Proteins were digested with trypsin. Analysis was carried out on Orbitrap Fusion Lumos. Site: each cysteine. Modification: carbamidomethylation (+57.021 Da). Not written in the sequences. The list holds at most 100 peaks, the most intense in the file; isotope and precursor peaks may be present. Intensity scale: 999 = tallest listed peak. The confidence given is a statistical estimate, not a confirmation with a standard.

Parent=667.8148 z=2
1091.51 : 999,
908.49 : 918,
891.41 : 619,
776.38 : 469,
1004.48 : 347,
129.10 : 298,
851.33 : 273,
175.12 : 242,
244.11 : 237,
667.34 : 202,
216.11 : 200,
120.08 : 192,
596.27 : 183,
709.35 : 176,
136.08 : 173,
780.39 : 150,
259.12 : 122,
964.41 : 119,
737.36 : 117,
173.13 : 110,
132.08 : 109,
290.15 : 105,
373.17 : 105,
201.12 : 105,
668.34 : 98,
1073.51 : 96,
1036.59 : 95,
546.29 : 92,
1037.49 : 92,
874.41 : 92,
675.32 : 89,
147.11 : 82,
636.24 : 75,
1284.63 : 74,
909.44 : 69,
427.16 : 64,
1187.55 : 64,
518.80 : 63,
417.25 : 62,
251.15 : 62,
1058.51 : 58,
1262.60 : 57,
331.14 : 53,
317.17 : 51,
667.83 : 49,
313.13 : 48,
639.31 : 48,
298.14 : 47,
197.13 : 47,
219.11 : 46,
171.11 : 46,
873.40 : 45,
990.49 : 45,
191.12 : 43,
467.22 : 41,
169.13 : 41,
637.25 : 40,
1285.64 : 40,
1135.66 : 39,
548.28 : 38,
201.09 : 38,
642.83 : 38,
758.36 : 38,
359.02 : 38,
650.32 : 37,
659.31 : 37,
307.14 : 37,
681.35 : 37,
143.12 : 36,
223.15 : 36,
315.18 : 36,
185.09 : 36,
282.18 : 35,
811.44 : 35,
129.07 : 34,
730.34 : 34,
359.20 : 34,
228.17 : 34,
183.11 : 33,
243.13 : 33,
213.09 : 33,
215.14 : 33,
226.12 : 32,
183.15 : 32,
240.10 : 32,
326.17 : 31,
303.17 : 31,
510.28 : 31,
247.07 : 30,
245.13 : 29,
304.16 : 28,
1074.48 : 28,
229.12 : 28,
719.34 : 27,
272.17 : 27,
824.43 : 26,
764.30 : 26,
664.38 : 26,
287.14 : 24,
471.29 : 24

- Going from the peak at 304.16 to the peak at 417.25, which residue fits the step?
  Gap: 113.09 | Match: leucine or isoleucine (L/I) | Residue mass: 113.08

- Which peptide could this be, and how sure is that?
  1) GWSLDTEELER - very high, 99%

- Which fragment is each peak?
  y1 at 175.12; a2 at 216.11; b2 at 244.11; y2-17 at 287.14; y2 at 304.16; b3-18 at 313.13; b3 at 331.14; y3 at 417.25; y4 at 546.29; y10^2+ at 639.31; y5 at 675.32; y6-18 at 758.36; y6 at 776.38; y7-18 at 873.40; y7 at 891.41; y8 at 1004.48; y9-18 at 1073.51; y9-17 at 1074.48; y9 at 1091.51
Further peaks fit a co-eluting peptide: HLTDEIAEQISQCADDR [z=3] - b2 at 251.15; y2 at 290.15; b4 at 467.22; b5 at 596.27; y5 at 636.24; b6 at 709.35; y6 at 764.30; b7 at 780.39; y7 at 851.33; b8 at 909.44; y8 at 964.41; b9 at 1037.49